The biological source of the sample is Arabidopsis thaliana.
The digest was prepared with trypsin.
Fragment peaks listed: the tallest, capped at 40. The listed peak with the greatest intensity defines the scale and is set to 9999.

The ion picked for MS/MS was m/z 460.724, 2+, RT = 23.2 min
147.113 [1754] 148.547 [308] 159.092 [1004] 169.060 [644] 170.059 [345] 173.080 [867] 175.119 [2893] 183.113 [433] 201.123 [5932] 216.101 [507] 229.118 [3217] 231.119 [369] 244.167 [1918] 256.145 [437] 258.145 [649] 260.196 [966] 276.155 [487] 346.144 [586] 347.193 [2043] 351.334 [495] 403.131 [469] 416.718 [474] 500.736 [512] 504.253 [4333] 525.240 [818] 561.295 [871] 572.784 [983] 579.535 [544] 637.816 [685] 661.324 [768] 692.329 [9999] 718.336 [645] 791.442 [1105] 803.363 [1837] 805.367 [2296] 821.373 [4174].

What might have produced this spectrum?
#1 VEMVDAEK: 99%

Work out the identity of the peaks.
147.113: y1, 276.155: y2, 347.193: y3, 692.329: y6, 821.373: y7, 229.118: b2, 258.145: y2-H2O, 803.363: y7-H2O, 201.123: a2, 231.119: int. MV, 346.144: int. MVD

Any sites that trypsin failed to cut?
No missed cleavages.

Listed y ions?
y1, y2, y3, y6 and y7.

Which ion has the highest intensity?
For m/z 692.329, the assignment is y6: the last 6 residues (MVDAEK), charge 1+.

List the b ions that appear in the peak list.
b2.